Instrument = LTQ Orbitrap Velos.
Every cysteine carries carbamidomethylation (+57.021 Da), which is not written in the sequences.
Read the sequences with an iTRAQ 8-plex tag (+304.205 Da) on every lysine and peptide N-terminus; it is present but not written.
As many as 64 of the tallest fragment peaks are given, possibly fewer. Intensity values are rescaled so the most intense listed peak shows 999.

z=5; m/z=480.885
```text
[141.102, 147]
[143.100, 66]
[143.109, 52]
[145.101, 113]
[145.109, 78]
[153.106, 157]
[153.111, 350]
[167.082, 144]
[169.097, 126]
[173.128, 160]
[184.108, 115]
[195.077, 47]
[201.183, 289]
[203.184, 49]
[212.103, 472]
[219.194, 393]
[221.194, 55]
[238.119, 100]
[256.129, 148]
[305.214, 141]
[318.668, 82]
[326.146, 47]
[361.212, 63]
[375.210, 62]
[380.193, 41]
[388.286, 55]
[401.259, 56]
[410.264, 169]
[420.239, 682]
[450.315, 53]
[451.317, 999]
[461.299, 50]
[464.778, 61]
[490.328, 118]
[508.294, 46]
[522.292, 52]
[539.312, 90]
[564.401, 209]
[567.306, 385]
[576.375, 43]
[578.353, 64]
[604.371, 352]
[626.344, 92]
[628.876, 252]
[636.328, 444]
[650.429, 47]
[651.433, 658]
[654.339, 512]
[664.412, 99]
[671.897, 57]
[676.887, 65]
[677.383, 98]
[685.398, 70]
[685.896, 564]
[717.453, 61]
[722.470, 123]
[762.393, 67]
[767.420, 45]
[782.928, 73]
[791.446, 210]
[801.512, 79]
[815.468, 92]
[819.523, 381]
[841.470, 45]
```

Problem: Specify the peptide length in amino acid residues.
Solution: 14 amino acid residues.

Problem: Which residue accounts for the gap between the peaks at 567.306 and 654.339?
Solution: They sit 87.033 apart, and that matches serine (S) (residue mass 87.032).

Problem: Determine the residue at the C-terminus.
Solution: K, that is, lysine.

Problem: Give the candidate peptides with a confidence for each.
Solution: DFSIGKNPNPASIK
Reliability: very strong, 99%

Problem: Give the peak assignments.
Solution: 141.102 int. PA-CO, 169.097 int. PA, 184.108 int. NP-CO, 212.103 int. NP, 238.119 int. PAS-H2O, 256.129 int. PAS, 305.214 intact tag, 326.146 int. NPN, 380.193 int. PNPA, 401.259 y(5)-H2O^2, 410.264 y(5)^2, 420.239 b(1), 451.317 y(1), 490.328 int. GK, 539.312 a(2), 564.401 y(2), 567.306 b(2), 604.371 int. GKN, 626.344 a(3), 628.876 b(6)^2, 636.328 b(3)-H2O, 651.433 y(3), 654.339 b(3), 676.887 b(7)-H2O^2, 677.383 b(7)-NH3^2, 685.896 b(7)^2, 717.453 int. IGKN, 722.470 y(4), 767.420 b(4), 782.928 b(9)-NH3^2, 791.446 b(9)^2, 801.512 y(5)-H2O, 819.523 y(5)

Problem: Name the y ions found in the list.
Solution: y1, y2, y3, y4 and y5.

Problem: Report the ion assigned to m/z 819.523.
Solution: m/z 819.523: y(5), the last 5 residues (PASIK), charge 1+.

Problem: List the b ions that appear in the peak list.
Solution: b1, b2, b3, b4, b6, b7 and b9.